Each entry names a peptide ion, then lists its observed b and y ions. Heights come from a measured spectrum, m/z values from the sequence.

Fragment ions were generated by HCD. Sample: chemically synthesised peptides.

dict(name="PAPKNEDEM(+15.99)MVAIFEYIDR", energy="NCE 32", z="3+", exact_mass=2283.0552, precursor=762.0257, Mz=[1329.581, 1258.544, 1256.634, 1159.476, 1125.594, 1058.490, 1026.526, 955.488, 881.400, 842.404, 752.357, 721.836, 695.336, 665.294, 637.330, 629.776, 580.242, 566.293, 514.721, 441.204, 421.706, 403.230, 394.245, 376.682, 290.146, 175.119, 169.097], height=[20, 15, 38, 64, 251, 64, 877, 696, 126, 1000, 67, 15, 331, 110, 45, 166, 356, 269, 273, 51, 39, 98, 13, 11, 83, 286, 340], ann=["b12", "b11", "y10", "b10", "y9", "y17(2+)", "y8", "y7", "b8", "y6", "b7", "b13(2+)", "y5", "b12(2+)", "b6", "b11(2+)", "b10(2+)", "y4", "b9(2+)", "b8(2+)", "y6(2+)", "y3", "b4", "b7(2+)", "y2", "y1", "b2"])

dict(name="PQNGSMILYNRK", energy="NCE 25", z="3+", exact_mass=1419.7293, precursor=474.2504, Mz=[806.488, 728.340, 693.404, 662.346, 615.255, 598.316, 580.320, 541.295, 484.215, 469.268, 417.257, 347.206, 290.664, 226.119, 147.113], height=[124, 304, 807, 329, 475, 564, 938, 125, 147, 1000, 160, 345, 90, 312, 441], ann=["y6", "b7", "y5", "y11(2+)", "b6", "y10(2+)", "y4", "y9(2+)", "b5", "y7(2+)", "y3", "y5(2+)", "y4(2+)", "b2", "y1"])

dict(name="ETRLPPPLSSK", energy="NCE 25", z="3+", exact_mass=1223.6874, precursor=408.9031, Mz=[725.419, 694.388, 628.366, 597.336, 548.330, 531.314, 500.283, 497.806, 496.282, 434.261, 396.224, 387.199, 363.213, 347.698, 321.177, 314.687, 299.171, 266.160, 250.645, 234.145, 147.113], height=[15, 7, 346, 46, 17, 1000, 506, 15, 66, 164, 35, 47, 86, 179, 191, 53, 522, 16, 46, 48, 46], ann=["y7", "b6", "y6", "b5", "y10(2+)", "y5", "b4", "y9(2+)", "b9(2+)", "y4", "b7(2+)", "b3", "y7(2+)", "b6(2+)", "y3", "y6(2+)", "b5(2+)", "y5(2+)", "b4(2+)", "y2", "y1"])

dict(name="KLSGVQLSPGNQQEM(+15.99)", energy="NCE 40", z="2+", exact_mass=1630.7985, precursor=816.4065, Mz=[1209.659, 1081.600, 967.557, 906.362, 819.330, 813.483, 726.451, 613.367, 605.333, 551.213, 485.308, 423.154, 386.240, 329.218, 295.096, 242.186, 166.053], height=[16, 28, 37, 14, 104, 200, 140, 165, 20, 15, 171, 59, 48, 269, 186, 149, 1000], ann=["b12", "b11", "b10", "y8", "y7", "b8", "b7", "b6", "b12(2+)", "y4", "b5", "y3", "b4", "b3", "y2", "b2", "y1"])

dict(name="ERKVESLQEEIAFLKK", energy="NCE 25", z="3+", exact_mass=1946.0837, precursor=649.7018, Mz=[1105.625, 1099.574, 977.567, 970.532, 900.996, 848.524, 842.473, 836.949, 780.407, 729.389, 719.481, 706.873, 671.354, 653.374, 642.357, 614.812, 606.397, 553.316, 550.291, 513.314, 489.287, 485.769, 424.766, 421.740, 388.292, 365.198, 360.244, 286.151, 275.208, 147.113], height=[332, 86, 1000, 171, 284, 546, 417, 467, 364, 104, 708, 420, 497, 128, 322, 801, 708, 336, 598, 97, 155, 588, 61, 271, 222, 66, 91, 73, 347, 695], ann=["y9", "b9", "y8", "b8", "b15(2+)", "y7", "b7", "b14(2+)", "b13(2+)", "b6", "y6", "b12(2+)", "b11(2+)", "y11(2+)", "b5", "b10(2+)", "y5", "y9(2+)", "b9(2+)", "b4", "y8(2+)", "b8(2+)", "y7(2+)", "b7(2+)", "y3", "b6(2+)", "y6(2+)", "b2", "y2", "y1"])

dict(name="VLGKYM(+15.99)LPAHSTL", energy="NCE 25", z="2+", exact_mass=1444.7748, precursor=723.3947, Mz=[1233.630, 1126.608, 1048.513, 989.549, 885.450, 821.459, 738.414, 708.375, 673.860, 657.847, 625.330, 617.318, 607.324, 588.808, 563.807, 561.340, 528.278, 457.241, 398.276, 320.182, 270.181, 213.160], height=[325, 100, 447, 253, 232, 452, 253, 192, 367, 382, 1000, 776, 763, 145, 533, 169, 65, 322, 150, 82, 59, 368], ann=["y11", "b10", "y9", "b9", "y8", "b7", "y7", "b6", "y12(2+)", "b12(2+)", "y6", "y11(2+)", "b11(2+)", "y10(2+)", "b10(2+)", "b5", "y5", "y4", "b4", "y3", "b3", "b2"])

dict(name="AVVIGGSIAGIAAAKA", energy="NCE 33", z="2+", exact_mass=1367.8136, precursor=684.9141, Mz=[1198.715, 1151.678, 1099.647, 986.563, 929.541, 872.520, 825.483, 785.488, 768.461, 697.424, 672.404, 601.367, 599.861, 584.340, 550.327, 544.345, 497.308, 465.274, 440.287, 431.261, 383.265, 360.224, 289.187, 270.181, 218.150, 171.113], height=[52, 2, 209, 556, 136, 46, 7, 53, 8, 5, 170, 141, 3, 25, 24, 30, 22, 2, 24, 194, 50, 103, 81, 1000, 113, 835], ann=["y14", "b14", "y13", "y12", "y11", "y10", "b10", "y9", "b9", "b8", "y8", "y7", "y14(2+)", "b7", "y13(2+)", "y6", "b6", "y11(2+)", "b5", "y5", "b4", "y4", "y3", "b3", "y2", "b2"])